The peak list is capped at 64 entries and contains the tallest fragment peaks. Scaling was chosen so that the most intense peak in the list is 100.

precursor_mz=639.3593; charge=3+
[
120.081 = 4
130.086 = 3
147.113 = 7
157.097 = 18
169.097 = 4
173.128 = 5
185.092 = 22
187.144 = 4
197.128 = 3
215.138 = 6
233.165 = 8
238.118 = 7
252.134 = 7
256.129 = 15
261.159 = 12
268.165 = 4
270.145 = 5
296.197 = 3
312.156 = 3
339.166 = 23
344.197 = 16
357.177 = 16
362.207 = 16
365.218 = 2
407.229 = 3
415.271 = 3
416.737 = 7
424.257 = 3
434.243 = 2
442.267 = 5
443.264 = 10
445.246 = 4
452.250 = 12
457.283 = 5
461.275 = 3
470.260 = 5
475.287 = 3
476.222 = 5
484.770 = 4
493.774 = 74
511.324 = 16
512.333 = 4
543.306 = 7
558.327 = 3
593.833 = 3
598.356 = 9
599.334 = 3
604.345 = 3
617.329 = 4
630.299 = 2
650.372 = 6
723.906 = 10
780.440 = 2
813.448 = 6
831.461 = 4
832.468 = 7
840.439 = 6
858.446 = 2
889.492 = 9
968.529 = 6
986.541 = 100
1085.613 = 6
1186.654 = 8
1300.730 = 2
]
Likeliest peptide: SPATIFLTVPGPHSPGPIK [secure, 99%]
Elemental formula: C90H142N22O24
Calculated monoisotopic mass: 1915.0567 Da
Precursor error: -0.3 ppm
Matched intensity: 88%
Backbone bonds with an ion: 13 of 18
Observed mass: 1915.056 Da
Order taken from the database: S1-P2, P12-H13, P15-I18
Peak annotations:
y1 +K 147.113
y5 511.324
y6 +S 598.356
y8 +PH 832.468
y8^2 416.737
y9 +G 889.492
y9^2 445.246
y10 +P 986.541
y10^2 493.774
y11 +V 1085.613
y11^2 543.306
y12 +T 1186.654
y12^2 593.833
y13^2 +L 650.372
y14^2 +F 723.906
b2 +SP 185.092
b3 +A 256.129
b4 +T 357.177
b5 +I 470.260
b6 +F 617.329
b8 +LT 831.461
y1-17 130.086
y10-18 968.529
y10-18^2 484.770
b3-18 238.118
b4-18 339.166
b5-18 452.250
b8-18 813.448
a2 157.097
a5 442.267
int PA 169.097
int TI-28 187.144
int VP 197.128
int TI 215.138
int IF-28 233.165
int PGP 252.134
int IF 261.159
int GPI 268.165
int PAT 270.145
int TIF-18 344.197
int TIF 362.207
int PGPI 365.218
int FLTV 461.275
int PGPHS 476.222
immonium F 120.081

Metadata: The sample: run type: standard. Which fragmentation method? HCD. These are synthetic peptides, not a digest.